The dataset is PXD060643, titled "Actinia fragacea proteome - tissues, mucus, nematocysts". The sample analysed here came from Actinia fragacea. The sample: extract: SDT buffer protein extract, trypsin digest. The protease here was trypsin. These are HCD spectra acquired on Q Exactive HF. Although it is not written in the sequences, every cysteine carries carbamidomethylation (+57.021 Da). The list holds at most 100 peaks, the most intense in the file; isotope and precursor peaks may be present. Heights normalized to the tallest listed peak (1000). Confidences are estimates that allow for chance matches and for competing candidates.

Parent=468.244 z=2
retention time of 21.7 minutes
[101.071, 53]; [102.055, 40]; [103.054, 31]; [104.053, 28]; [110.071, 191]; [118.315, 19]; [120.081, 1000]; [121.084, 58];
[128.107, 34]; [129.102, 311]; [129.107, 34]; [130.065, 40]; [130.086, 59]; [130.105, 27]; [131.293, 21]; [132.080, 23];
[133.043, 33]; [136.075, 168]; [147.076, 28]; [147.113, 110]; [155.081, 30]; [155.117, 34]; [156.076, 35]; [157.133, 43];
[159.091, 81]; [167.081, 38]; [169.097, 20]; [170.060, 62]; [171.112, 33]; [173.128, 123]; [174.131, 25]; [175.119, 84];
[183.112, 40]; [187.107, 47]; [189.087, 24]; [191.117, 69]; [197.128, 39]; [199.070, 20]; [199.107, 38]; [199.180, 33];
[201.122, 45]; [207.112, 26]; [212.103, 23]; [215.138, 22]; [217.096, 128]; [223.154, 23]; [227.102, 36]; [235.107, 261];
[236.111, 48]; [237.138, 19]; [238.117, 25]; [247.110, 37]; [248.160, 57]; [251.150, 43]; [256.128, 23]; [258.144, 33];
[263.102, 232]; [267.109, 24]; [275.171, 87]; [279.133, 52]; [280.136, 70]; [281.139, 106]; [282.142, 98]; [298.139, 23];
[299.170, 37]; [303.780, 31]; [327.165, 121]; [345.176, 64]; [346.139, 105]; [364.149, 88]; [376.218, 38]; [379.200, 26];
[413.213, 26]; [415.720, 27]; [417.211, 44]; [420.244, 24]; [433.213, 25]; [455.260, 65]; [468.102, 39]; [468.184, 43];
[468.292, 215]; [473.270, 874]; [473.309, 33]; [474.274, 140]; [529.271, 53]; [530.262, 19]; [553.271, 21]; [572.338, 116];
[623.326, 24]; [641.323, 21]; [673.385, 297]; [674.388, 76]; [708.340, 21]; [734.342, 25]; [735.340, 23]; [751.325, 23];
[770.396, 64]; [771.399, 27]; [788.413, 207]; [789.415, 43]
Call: FDTVPTGAK
ID confidence: 0.99
Chemical formula: C42H66N10O14; Calculated monoisotopic mass: 934.4760 Da; Bonds covered: 7 of 8; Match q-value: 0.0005; Protein: Carbonic anhydrase (LOC116293598, A0A6P8HPC0)
What each peak is:
147.113 y1
275.171 y3
376.218 y4
473.270 y5
237.138 y5 2+
572.338 y6
673.385 y7
788.413 y8
263.102 b2
364.149 b3
129.102 y1-H2O
130.086 y1-NH3
201.122 y2-NH3
258.144 y3-NH3
455.260 y5-H2O
770.396 y8-H2O
346.139 b3-H2O
235.107 a2
171.112 internal PT-CO
197.128 internal VP
199.107 internal PT
238.117 internal PTG-H2O
256.128 internal PTG
327.165 internal PTGA
120.081 F immonium
121.084 F immonium iso1
236.111 a2 iso1
474.274 y5 iso1
674.388 y7 iso1
771.399 y8-H2O iso1
789.415 y8 iso1